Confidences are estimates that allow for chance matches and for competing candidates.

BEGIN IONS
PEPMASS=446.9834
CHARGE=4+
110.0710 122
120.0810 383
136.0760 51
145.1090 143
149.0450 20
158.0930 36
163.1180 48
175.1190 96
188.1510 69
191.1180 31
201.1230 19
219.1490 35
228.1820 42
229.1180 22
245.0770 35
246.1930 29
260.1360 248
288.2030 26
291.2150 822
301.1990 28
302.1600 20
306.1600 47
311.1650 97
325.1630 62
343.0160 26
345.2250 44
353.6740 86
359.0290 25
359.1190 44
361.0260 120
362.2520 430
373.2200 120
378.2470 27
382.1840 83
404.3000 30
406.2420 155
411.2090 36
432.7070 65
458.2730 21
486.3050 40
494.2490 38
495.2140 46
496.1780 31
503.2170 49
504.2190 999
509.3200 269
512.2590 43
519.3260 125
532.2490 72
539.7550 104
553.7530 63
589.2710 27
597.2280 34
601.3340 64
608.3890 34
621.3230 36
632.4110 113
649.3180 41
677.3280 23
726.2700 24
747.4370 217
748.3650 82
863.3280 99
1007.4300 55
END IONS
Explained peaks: immonium H (110.0710), immonium F (120.0810), cleaved tag (145.1090), internal-ED (245.0770), y1 (291.2150), b4²⁺ (325.1630), y2-NH3 (345.2250), b5²⁺ (353.6740), internal-GGED (359.1190), y2 (362.2520), b6²⁺ (382.1840), b2 (411.2090), b3-H2O (494.2490), b8-H2O²⁺ (495.2140), b8²⁺ (504.2190), y3 (509.3200), b3 (512.2590), b9²⁺ (553.7530), b10²⁺ (589.2710), y4 (608.3890), a4 (621.3230), b4 (649.3180), b8 (1007.4300)
Likeliest peptide: [iTRAQ4plex]-HETHGGEDVAVFAK[iTRAQ4plex], 99%
Monoisotopic mass: 1783.9097 Da
Precursor error: -2.9 ppm
Backbone bonds with an ion: 11 of 13
Measured neutral mass: 1783.904 Da

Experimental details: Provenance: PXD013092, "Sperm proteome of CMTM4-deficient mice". The sample material stems from Mus musculus. Experimental condition: material: sperm; itraq mix: Cmtm4 knockout and wild type. Digestion was done with trypsin. The measurements were made on Q Exactive.